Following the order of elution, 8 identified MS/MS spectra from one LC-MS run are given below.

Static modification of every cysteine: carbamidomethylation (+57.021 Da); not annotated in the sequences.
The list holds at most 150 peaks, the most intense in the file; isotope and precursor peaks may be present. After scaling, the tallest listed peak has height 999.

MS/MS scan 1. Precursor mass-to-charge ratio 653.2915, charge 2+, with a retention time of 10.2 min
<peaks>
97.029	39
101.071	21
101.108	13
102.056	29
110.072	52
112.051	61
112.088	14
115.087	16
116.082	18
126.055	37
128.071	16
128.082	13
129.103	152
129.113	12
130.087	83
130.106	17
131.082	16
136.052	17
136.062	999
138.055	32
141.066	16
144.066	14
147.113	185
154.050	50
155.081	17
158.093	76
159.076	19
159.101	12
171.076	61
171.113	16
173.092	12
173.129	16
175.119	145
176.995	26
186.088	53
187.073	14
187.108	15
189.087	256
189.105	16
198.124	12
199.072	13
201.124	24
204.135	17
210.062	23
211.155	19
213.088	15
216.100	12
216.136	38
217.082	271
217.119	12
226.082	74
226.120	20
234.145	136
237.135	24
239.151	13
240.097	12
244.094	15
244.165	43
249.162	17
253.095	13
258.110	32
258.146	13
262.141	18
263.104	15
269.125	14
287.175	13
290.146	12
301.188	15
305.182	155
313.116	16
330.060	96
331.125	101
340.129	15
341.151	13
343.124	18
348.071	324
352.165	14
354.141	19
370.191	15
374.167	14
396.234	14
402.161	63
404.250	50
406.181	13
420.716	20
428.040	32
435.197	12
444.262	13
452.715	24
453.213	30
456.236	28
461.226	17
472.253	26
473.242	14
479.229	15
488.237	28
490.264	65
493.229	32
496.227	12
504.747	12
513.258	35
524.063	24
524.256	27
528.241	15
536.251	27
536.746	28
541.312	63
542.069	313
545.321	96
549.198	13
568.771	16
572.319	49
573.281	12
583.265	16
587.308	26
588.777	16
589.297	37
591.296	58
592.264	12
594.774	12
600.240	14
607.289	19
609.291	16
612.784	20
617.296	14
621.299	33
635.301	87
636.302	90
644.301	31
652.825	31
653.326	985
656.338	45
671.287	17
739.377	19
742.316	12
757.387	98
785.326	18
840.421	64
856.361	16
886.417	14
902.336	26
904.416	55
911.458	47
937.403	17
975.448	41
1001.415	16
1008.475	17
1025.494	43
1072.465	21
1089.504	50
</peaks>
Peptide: SENAM[Oxidation]TDHVASK
Posterior probability: 99%
Other possibilities: none
Molecular formula: C51H84N16O22S
Calculated monoisotopic mass: 1304.5667 Da
Share of listed intensity explained: 32%
Annotated peaks:
b2 217.082
a2 189.087
y1 147.113
y3 305.182
y1-H2O 129.103
y2 234.145
b3 331.125
y7 757.387
y1-NH3 130.087
y8-CH4SO 840.421
y5 541.312
b4 402.161
y8 904.416
imm H 110.072
y4 404.250
y10 1089.504
y9-CH4SO 911.458
y6 656.338
y9 975.448
y2-H2O 216.136
int TDHV 453.213
imm E 102.056
y9 2+ 488.237
y10-NH3 2+ 536.746
y9-CH4SO 2+ 456.236
y10-H2O 2+ 536.251
b8 902.336
y8 2+ 452.715
y10-NH3 1072.465
y8-CH4SO 2+ 420.716
int TDH 354.141
y7-H2O 739.377
b9-CH4SO 937.403
y1-H2O iso1 130.106
b9 1001.415
b3-H2O 313.116
y7-H2O 2+ 370.191
y9-H2O 2+ 479.229
y8-H2O 886.417
a4 374.167
int DHV 352.165
imm K 101.108
b2-H2O 199.072
b5 549.198
y3-H2O 287.175
int VAS 258.146
y2-NH3 217.119

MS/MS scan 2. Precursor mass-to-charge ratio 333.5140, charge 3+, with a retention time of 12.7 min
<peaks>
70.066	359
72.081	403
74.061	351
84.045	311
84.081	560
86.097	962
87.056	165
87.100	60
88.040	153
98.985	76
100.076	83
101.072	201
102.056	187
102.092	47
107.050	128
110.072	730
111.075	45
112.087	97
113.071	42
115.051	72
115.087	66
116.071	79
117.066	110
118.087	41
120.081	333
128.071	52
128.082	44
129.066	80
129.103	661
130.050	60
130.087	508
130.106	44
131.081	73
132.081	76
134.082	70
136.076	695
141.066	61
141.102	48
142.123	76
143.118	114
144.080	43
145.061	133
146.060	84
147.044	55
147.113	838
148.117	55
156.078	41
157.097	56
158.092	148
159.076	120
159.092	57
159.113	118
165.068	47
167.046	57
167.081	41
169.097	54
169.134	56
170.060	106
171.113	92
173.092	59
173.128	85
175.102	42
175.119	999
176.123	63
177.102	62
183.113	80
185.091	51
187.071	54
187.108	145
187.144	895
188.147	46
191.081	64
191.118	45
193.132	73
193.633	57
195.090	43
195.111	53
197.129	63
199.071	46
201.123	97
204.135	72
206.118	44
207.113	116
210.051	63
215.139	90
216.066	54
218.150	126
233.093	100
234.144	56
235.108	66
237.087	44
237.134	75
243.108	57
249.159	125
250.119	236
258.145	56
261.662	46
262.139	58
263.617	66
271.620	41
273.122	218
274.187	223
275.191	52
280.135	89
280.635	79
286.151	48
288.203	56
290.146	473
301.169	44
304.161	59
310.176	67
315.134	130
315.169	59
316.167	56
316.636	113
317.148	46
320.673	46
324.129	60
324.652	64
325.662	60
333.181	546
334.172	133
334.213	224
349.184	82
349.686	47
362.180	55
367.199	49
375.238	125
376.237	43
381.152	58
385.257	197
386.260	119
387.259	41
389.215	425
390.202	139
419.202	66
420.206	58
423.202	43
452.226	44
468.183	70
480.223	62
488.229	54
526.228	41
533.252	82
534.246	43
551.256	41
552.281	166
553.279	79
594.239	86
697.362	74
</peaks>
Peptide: TISGGEHVAK
Posterior probability: 90%
Other possibilities: none
Molecular formula: C42H71N13O15
Calculated monoisotopic mass: 997.5193 Da
Share of listed intensity explained: 38%
Annotated peaks:
imm L/I 86.097
a2 187.144
y1 147.113
imm H 110.072
y1-H2O 129.103
imm K-NH3 84.081
y1-NH3 130.087
imm V 72.081
y1 2+ 74.061
imm E-H2O 84.045
imm E 102.056
y2 218.150
y3 2+ 159.113
y2-NH3 201.123
b2 215.139
y7 2+ 349.184
y7 697.362
b2-H2O 197.129
int GEH 324.129
imm L/I iso1 87.100
int ISGG 315.169
y8 3+ 262.139
int GGEH 381.152
int ISG 258.145
y1 iso1 148.117
y7 2+ iso1 349.686
y6 2+ 320.673
a2 iso1 188.147
imm H iso1 111.075
y1-H2O iso1 130.106
int GEHV 423.202

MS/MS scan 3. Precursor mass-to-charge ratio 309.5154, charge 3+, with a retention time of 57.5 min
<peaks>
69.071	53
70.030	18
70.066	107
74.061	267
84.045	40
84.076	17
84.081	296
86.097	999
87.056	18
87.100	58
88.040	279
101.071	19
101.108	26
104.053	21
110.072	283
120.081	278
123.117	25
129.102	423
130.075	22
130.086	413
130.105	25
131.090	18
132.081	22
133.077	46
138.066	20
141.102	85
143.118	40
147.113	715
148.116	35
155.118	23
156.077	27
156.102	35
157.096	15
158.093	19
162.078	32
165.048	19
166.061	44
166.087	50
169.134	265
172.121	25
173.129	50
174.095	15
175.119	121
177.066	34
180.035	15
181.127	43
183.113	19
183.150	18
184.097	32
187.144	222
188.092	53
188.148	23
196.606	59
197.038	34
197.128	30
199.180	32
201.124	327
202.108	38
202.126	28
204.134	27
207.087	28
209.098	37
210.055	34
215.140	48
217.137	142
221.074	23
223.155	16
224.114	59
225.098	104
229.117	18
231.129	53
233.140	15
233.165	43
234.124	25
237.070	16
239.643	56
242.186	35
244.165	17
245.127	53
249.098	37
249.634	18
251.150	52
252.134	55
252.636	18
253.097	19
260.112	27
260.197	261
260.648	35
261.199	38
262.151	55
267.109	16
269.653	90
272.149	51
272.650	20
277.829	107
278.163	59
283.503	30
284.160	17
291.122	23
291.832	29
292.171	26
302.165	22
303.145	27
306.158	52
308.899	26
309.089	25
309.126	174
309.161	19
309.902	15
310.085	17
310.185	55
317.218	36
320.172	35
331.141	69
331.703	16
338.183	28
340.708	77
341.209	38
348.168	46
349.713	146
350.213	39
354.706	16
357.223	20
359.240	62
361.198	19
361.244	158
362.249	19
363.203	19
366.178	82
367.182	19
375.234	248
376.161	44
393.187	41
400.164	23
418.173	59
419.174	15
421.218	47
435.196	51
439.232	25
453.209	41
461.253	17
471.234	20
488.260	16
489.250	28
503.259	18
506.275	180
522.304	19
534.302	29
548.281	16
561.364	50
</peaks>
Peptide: DIHSLTLK
Posterior probability: 99%
Other possibilities: none
Molecular formula: C41H71N11O13
Calculated monoisotopic mass: 925.5233 Da
Share of listed intensity explained: 56%
Annotated peaks:
imm L/I 86.097
y1 147.113
y1-H2O 129.102
y1-NH3 130.086
a2 201.124
imm K-NH3 84.081
imm H 110.072
a1 88.040
y1 2+ 74.061
y2 260.197
int LT-CO 187.144
y3 361.244
y6 2+ 349.713
int HS 225.098
b3 366.178
y6-H2O 2+ 340.708
imm L/I iso1 87.100
int IH 251.150
b4-H2O 435.196
y5 561.364
int LT 215.140
b3-H2O 348.168
y3 2+ 181.127
b4 453.209
y6 2+ iso1 350.213
y6-H2O 2+ iso1 341.209
y2 iso1 261.199
y1 iso1 148.116
y2-H2O 242.186
int LT-H2O 197.128
a3 338.183
a2 iso1 202.126
int HS-H2O 207.087
imm K 101.108
int HSLT 439.232
y3-H2O 2+ 172.121
y1-H2O iso1 130.105
int LT-CO iso1 188.148
b3 iso1 367.182
y3 iso1 362.249
b2 229.117
y1-NH3 iso1 131.090
b5-H2O 548.281
int IH-CO 223.155

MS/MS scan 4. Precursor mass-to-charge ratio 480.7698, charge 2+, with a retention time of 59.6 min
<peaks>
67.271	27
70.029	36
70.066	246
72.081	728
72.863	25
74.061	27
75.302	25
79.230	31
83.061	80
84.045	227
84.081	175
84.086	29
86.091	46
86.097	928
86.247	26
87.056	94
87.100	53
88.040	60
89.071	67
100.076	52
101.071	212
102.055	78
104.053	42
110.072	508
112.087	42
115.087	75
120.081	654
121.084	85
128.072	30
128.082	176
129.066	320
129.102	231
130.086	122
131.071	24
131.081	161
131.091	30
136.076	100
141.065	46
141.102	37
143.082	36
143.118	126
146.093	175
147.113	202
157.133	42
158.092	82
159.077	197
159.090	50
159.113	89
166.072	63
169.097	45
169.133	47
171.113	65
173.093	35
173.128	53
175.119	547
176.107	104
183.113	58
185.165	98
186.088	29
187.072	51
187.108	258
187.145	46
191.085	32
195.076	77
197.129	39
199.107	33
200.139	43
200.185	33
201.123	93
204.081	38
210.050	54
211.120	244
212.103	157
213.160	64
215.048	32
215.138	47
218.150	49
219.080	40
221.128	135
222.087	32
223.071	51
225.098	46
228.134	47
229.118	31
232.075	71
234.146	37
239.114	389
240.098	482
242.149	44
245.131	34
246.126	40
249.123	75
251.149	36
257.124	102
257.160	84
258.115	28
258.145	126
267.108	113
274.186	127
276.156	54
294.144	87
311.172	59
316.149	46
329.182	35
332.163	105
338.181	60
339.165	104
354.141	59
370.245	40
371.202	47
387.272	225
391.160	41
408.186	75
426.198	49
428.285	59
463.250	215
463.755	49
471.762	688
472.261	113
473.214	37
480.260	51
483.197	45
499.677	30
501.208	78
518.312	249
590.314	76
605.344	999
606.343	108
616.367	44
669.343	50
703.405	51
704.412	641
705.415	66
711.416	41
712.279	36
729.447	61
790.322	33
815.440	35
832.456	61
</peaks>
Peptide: QQVSMLVR
Posterior probability: 99%
Other possibilities: none
Molecular formula: C40H73N13O12S
Calculated monoisotopic mass: 959.5222 Da
Share of listed intensity explained: 50%
Annotated peaks:
y5 605.344
imm L/I 86.097
imm V 72.081
precursor-H2O 2+ 471.762
y6 704.412
y1 175.119
b2-NH3 240.098
b2-H2O 239.114
int VS 187.108
y4 518.312
imm Q-NH3 84.045
y3 387.272
a1 101.071
y2 274.186
precursor-H2O 2+ iso1 472.261
y5 iso1 606.343
int SML 332.163
b3-NH3 339.165
b2 257.124
int LV-CO 185.165
int VS-CO 159.113
y2-NH3 257.160
y1-NH3 158.092
y6 iso1 705.415
int LV 213.160
b3-H2O 338.181
imm L/I iso1 87.100
b6-H2O 669.343
b4-NH3 426.198
int QV 228.134
int VS-H2O 169.097
int QV-CO 200.139
imm M 104.053
imm R-NH3 112.087
y3-NH3 370.245
int SM 219.080
y4-NH3 2+ 251.149
y7-NH3 815.440
int ML 245.131
int SM-CO 191.085

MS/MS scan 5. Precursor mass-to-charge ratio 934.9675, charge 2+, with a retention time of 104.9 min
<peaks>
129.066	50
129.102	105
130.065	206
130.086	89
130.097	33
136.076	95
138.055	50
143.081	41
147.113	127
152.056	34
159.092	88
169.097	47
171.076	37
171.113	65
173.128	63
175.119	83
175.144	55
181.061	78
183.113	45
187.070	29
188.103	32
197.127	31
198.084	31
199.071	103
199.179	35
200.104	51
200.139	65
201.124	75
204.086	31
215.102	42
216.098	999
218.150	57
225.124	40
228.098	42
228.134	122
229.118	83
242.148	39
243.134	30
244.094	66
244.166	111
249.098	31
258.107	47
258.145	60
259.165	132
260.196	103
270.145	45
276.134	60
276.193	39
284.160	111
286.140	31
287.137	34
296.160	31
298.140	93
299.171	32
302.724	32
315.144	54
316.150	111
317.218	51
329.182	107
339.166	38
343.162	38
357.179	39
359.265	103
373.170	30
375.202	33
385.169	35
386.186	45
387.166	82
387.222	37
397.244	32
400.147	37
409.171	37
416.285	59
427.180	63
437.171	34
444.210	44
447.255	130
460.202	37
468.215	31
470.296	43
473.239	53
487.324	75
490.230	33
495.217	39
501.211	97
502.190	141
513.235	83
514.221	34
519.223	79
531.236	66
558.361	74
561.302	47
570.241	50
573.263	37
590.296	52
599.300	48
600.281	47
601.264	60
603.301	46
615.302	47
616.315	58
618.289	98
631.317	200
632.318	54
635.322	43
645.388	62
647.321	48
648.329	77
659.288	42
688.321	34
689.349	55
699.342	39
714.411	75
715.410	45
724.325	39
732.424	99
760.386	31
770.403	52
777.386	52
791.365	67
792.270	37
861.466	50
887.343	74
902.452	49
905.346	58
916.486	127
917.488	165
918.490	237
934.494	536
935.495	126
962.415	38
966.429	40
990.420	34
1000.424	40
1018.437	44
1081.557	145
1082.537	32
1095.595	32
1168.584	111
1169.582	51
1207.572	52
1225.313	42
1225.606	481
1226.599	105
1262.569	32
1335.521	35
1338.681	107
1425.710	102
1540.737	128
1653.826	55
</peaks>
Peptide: SQIDSLGSYGESSAQVLK
Posterior probability: 99%
Other possibilities: none
Molecular formula: C79H129N21O31
Calculated monoisotopic mass: 1867.9163 Da
Share of listed intensity explained: 45%
Annotated peaks:
b2 216.098
y12 1225.606
y9 918.490
y10 1081.557
y15 1540.737
y1 147.113
int QV 228.134
y11 1168.584
int IDS 316.150
y13 1338.681
b3 329.182
y1-H2O 129.102
b2-NH3 199.071
y2 260.196
y3 359.265
y14 1425.710
y7 732.424
imm Y 136.076
int IDS-H2O 298.140
y1-NH3 130.086
int ID 229.118
b5-H2O 513.235
int SL 201.124
y7-H2O 714.411
y4 487.324
y5 558.361
b5 531.236
int LG 171.113
int QV-CO 200.139
b4-NH3 427.180
int SL-CO 173.128
y6 645.388
int SLG 258.145
y16 1653.826
int AQ 200.104
y11 iso1 1169.582
y8 861.466
int SL-H2O 183.113
y7-H2O iso1 715.410
b4 444.210
y4-NH3 470.296
int QID 357.179
int QI 242.148
b5-NH3 514.221
int SAQ 287.137
int AQV 299.171
a2 188.103
b2-H2O 198.084
int DSLG 373.170
int GE 187.070

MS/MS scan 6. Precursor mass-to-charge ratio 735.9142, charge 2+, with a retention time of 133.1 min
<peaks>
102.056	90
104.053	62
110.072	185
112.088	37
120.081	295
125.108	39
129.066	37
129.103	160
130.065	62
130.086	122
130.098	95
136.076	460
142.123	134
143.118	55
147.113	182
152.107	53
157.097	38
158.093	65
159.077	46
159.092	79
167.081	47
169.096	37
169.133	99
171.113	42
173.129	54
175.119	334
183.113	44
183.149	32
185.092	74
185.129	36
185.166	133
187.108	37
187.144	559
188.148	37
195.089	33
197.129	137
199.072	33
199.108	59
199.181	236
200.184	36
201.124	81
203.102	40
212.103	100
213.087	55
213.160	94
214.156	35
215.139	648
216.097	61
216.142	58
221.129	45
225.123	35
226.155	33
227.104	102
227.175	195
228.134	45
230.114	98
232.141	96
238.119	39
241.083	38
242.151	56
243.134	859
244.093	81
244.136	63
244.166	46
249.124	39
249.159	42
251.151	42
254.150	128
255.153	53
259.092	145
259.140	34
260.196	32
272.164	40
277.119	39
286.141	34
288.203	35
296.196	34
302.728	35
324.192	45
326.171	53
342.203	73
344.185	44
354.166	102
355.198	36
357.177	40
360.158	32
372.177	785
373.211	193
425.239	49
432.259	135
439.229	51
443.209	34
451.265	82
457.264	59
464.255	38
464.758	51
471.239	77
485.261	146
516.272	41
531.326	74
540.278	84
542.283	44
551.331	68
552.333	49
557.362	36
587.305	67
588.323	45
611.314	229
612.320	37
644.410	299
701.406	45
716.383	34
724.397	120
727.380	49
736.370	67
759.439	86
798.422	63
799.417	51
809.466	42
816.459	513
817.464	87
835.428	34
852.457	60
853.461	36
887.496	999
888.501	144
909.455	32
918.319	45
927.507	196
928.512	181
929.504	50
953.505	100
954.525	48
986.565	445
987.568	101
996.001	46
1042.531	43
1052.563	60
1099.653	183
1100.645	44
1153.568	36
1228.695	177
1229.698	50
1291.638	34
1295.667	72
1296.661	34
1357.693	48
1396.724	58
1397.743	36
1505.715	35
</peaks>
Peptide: IEELVAGDIVSIGR
Posterior probability: 99%
Other possibilities: none
Molecular formula: C64H111N17O22
Calculated monoisotopic mass: 1469.8090 Da
Share of listed intensity explained: 49%
Annotated peaks:
y9 887.496
b2 243.134
b3 372.177
a2 215.139
y8 816.459
y10 986.565
y1 175.119
y6 644.410
y11 1099.653
y12 1228.695
b4 485.261
int EE 259.092
y9 iso1 888.501
y4 432.259
int LV-CO 185.166
b3-H2O 354.166
y10 iso1 987.568
y2 232.141
int LV 213.160
imm E 102.056
y8 iso1 817.464
y7 759.439
int AGD 244.093
int SI 201.124
y5 531.326
int ELV 342.203
y1-NH3 158.093
b2 iso1 244.136
a4 457.264
a2 iso1 216.142
int VA-CO 143.118
int SI-CO 173.129
y12 iso1 1229.698
int ELV-H2O 324.192
int VAG 228.134
a3 344.185
int SI-H2O 183.113
int VA 171.113
int AGDI 357.177
int EE-H2O 241.083
int VS 187.108
int VS-H2O 169.096
int AG 129.066
imm R-NH3 112.088
b2-H2O 225.123
int GDI 286.141
Likely co-fragmented peptide: LTGTLEGHTGWVTQIATYTR/3 at m/z 735.72, with b4 373.211, y3 439.229, y4 540.278, y5 611.314, y6 724.397, y7 852.457, y8 953.505, b11 1153.568, y12 1396.724

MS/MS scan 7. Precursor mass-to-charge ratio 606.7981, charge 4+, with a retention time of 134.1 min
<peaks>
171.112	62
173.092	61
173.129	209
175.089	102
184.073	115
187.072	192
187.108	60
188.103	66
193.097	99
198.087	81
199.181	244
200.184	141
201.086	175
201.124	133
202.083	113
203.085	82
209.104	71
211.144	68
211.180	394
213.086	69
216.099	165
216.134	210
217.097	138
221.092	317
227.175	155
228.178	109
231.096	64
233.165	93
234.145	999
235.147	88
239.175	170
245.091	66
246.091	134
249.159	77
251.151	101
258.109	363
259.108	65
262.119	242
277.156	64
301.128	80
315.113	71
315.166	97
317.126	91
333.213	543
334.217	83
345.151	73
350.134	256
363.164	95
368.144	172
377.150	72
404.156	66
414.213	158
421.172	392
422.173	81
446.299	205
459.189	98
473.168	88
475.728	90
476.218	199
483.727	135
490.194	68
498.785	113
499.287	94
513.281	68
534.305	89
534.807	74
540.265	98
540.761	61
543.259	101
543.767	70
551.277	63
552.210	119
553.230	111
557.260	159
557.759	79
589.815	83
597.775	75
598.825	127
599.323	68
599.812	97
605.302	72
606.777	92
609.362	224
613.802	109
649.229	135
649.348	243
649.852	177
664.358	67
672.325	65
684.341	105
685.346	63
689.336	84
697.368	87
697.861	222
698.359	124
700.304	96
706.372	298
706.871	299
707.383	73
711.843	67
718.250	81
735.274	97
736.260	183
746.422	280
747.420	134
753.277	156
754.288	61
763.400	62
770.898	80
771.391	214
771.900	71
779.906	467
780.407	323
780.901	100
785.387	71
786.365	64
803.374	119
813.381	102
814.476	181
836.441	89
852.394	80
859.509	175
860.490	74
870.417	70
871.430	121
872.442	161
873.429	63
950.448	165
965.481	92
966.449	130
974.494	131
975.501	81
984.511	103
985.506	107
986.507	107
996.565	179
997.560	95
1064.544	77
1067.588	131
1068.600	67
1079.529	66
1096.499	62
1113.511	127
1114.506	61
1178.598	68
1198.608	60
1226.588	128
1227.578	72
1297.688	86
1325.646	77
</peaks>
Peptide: YGEAMNSLFNTEAHLHYIVSK
Posterior probability: 99%
Other possibilities: none
Molecular formula: C109H162N28O33S
Calculated monoisotopic mass: 2423.1580 Da
Share of listed intensity explained: 61%
Annotated peaks:
y2 234.145
y3 333.213
y13 2+ 779.906
b4 421.172
int GEA 258.109
y13 2+ iso1 780.407
b2 221.092
y12 2+ iso1 706.871
y12 2+ 706.372
y6 746.422
b3 350.134
y11 2+ 649.348
int FN 262.119
y5 609.362
y12-NH3 2+ 697.861
y13-NH3 2+ 771.391
y2-H2O 216.134
int SL-CO 173.129
y4 446.299
int GE 187.072
b7-NH3 736.260
y8 996.565
y11 2+ iso1 649.852
y7 859.509
int EA 201.086
int NT 216.099
int LHY 414.213
b7 753.277
b6-NH3 649.229
int MN 246.091
y6 iso1 747.420
int SL 201.124
y9 1067.588
y10 2+ 598.825
y12-NH3 2+ iso1 698.359
b5 552.210
int NS-H2O 184.073
int NS 202.083
y8 2+ 498.785
int AM-CO 175.089
int HL 251.151
a2 193.097
b7-H2O 735.274
int NSL 315.166
int FNT 363.164
y8 iso1 997.560
y8 2+ iso1 499.287
int AMN 317.126
y14 2+ 836.441
y9 2+ 534.305
y2 iso1 235.147
y12-H2O 2+ 697.368
y11 1297.688
y3 iso1 334.217
y10-H2O 2+ 589.815
int AM 203.085
int NT-H2O 198.087
b4 iso1 422.173
int HY 301.128
y13-H2O 2+ 770.898
int YI-CO 249.159
y9 2+ iso1 534.807
int AH 209.104
int TE-H2O 213.086
y10 2+ iso1 599.323
int HYIV 513.281
y9 iso1 1068.600
int AMNS 404.156
int NT-CO 188.103
int TE 231.096
int YI 277.156
int EA-CO 173.092
int VS 187.108

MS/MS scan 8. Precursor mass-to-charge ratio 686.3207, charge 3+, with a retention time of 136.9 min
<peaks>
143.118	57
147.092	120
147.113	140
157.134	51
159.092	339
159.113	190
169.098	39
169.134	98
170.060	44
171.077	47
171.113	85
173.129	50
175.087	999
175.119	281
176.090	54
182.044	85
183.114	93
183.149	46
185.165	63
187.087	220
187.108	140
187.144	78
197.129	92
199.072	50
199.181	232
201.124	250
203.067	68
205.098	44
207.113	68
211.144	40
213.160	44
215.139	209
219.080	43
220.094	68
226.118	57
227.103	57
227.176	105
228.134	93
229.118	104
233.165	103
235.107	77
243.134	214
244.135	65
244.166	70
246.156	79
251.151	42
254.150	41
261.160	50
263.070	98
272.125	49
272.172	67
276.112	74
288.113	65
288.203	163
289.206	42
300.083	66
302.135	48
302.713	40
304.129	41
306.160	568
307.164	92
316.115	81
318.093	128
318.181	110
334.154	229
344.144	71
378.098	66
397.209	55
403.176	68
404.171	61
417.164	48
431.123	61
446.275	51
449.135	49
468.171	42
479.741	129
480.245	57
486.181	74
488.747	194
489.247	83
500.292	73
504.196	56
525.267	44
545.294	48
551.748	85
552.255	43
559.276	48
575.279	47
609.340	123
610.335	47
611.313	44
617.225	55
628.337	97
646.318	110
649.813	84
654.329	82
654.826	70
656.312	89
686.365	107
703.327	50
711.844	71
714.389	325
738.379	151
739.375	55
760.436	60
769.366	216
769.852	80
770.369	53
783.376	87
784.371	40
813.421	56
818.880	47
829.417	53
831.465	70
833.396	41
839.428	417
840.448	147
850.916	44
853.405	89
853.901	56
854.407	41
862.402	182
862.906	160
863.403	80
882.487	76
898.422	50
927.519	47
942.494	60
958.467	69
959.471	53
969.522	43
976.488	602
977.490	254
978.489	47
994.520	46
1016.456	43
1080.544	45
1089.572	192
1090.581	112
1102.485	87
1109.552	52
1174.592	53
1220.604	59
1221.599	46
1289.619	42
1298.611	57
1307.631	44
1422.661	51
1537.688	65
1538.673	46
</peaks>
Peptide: FWSVDDSMIHTEYSALR
Posterior probability: 99%
Other possibilities: none
Molecular formula: C92H133N23O29S
Calculated monoisotopic mass: 2055.9360 Da
Share of listed intensity explained: 41%
Annotated peaks:
y8 976.488
a2 306.160
y7 839.428
imm W 159.092
y1 175.119
y8 iso1 977.490
b2 334.154
y13 2+ 769.366
y8 2+ 488.747
y9 1089.572
y15 2+ 862.402
y2 288.203
y15 2+ iso1 862.906
y6 738.379
y8-H2O 2+ 479.741
int DDS 318.093
y5 609.340
y9 iso1 1090.581
a2 iso1 307.164
y15-H2O 2+ 853.405
y8 2+ iso1 489.247
y11 2+ 654.329
y15 2+ iso2 863.403
y12 2+ 711.844
y11 2+ iso1 654.826
y8-H2O 958.467
b3-H2O 403.176
int DDS-H2O 300.083
y13 1537.688
y10 1220.604
y8-H2O 2+ iso1 480.245
y15-H2O 2+ iso1 853.901
y6 iso1 739.375
y8-H2O iso1 959.471
y12 1422.661
y4 446.275
y12-NH3 2+ 703.327
int DDSM 449.135
y9 2+ 545.294
int SVD 302.135
int SVDD 417.164
y8 iso2 978.489
y14 2+ 818.880
y10 iso1 1221.599
y11 1307.631
y11-H2O 1289.619
y2 iso1 289.206
y15-H2O 2+ iso2 854.407
Likely co-fragmented peptide: LNQEEMRDWIMPVGFDHAEAEAR/4 at m/z 686.82, with b2 228.134, y2 246.156, y5 575.279, y6 646.318, y7 783.376, b8 1016.456, y12 1298.611

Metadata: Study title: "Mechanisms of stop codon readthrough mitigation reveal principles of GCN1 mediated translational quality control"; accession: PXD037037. Species in the dataset: Caenorhabditis elegans and Homo sapiens. Worm lysates were used for GFP-Trap or UV-crosslinked biotinylated-probe mRNA pull-down. Bound proteins were digested on-bead with the iST kit (trypsin) and measured label-free on a Q Exactive HF. Protease: trypsin. Instrument: Q Exactive HF; fragmentation: HCD.